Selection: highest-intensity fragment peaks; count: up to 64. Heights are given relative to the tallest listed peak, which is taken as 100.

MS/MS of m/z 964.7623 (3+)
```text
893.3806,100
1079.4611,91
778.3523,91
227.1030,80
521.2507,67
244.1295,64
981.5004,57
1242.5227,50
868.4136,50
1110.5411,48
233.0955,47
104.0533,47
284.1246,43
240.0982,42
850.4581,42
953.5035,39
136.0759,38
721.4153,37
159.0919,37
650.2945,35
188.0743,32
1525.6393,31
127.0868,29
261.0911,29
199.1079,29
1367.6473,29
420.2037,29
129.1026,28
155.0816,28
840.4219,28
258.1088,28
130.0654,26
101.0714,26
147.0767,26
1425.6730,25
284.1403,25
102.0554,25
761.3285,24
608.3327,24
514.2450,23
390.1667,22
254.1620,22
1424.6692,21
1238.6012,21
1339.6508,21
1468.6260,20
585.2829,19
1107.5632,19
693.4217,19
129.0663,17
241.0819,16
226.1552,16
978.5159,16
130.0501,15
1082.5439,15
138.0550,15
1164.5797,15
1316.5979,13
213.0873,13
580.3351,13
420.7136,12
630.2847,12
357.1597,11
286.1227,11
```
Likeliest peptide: MEPRAPWIEQEGPEYWDQETRNM 99%
Mass error: +0.3 ppm; Matched intensity: 79%; Cleavages seen: 16 of 22; Precursor neutral mass: 2891.265 Da; Residues whose order the peaks leave open: M1-E2, P3-R4, P6-W7, P13-E14, R21-M23
Fragment annotation: imm. Q 101.0714, imm. E 102.0554, imm. M 104.0533, GP-28 internal 127.0868, imm. Y 136.0759, GP internal 155.0816, imm. W 159.0919, EP-28 internal 199.1079, EP internal 227.1030, a2 233.0955, EQ-18 internal 240.0982, PR internal 254.1620, EQ internal 258.1088, b2 261.0911, EGP internal 284.1246, b5-18^2 284.1403, PEY internal 390.1667, y3 420.2037, b4 514.2450, y4 521.2507, b5 585.2829, PRAPW internal 608.3327, y5 650.2945, PRAPWI internal 721.4153, y6-17 761.3285, y6 778.3523, a7 840.4219, b7 868.4136, y7 893.3806, a8 953.5035, b8 981.5004, y8 1079.4611, a9 1082.5439, b9 1110.5411, b10 1238.6012, y9 1242.5227, y21^2 1316.5979, a11 1339.6508, b11 1367.6473, b12 1424.6692, b12 iso1 1425.6730, y11 1468.6260, y12 1525.6393

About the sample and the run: The analysed material came from Homo sapiens. Conditions of this sample: strain: EBV-transformed B-lymphoblastoid cell line; material: cells; medium: RPMI with 10% fetal calf serum; extract: HLA-DQ bound peptides, anti-DQ affinity purification and acid elution; method: nano-LC C18, Q Exactive data-dependent acquisition, positive mode. Fragmentation | HCD.